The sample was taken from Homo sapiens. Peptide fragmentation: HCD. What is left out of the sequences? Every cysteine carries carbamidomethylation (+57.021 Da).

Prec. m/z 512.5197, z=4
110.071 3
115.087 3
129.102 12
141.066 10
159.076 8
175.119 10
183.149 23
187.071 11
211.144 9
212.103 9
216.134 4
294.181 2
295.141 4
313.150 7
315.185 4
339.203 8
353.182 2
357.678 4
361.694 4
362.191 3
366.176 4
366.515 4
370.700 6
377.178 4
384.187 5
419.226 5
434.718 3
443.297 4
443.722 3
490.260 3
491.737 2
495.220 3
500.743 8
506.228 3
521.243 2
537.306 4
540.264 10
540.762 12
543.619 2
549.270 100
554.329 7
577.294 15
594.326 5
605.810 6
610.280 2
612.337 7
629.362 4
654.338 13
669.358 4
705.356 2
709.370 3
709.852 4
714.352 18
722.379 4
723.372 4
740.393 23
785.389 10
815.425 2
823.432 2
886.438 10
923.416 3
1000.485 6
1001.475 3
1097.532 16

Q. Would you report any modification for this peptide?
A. Negative.

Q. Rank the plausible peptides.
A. ADSKPLQPLPNTAHSISDR - 99%

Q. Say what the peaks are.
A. 175.119 [y1]; 377.178 [y3]; 490.260 [y4]; 577.294 [y5]; 714.352 [y6]; 357.678 [y6²⁺]; 785.389 [y7]; 886.438 [y8]; 443.722 [y8²⁺]; 1000.485 [y9]; 500.743 [y9²⁺]; 1097.532 [y10]; 549.270 [y10²⁺]; 366.515 [y10³⁺]; 605.810 [y11²⁺]; 654.338 [y12²⁺]; 823.432 [y15²⁺]; 187.071 [b2]; 612.337 [b6]; 740.393 [b7]; 370.700 [b7²⁺]; 419.226 [b8²⁺]; 434.718 [y8-H2O²⁺]; 491.737 [y9-H2O²⁺]; 540.264 [y10-H2O²⁺]; 540.762 [y10-NH3²⁺]; 709.852 [y13-NH3²⁺]; 384.187 [b4-H2O]; 594.326 [b6-H2O]; 722.379 [b7-H2O]; 723.372 [b7-NH3]; 361.694 [b7-H2O²⁺]; 159.076 [a2]; 183.149 [internal PL-CO]; 211.144 [internal PL]; 212.103 [internal PN]; 216.134 [internal SK]; 295.141 [internal PNT-H2O]; 313.150 [internal PNT]; 339.203 [internal PLQ]; 521.243 [internal PNTAH]; 110.071 [imm(H)]

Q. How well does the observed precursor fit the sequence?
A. Theoretical m/z = 512.5196, thus error = +0.1 ppm.

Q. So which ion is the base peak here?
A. The peak at m/z 549.270 is assigned to y10²⁺, which represents the last 10 residues (PNTAHSISDR), charge 2+.

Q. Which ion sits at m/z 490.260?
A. m/z 490.260 = y4; the last 4 residues (ISDR), charge 1+.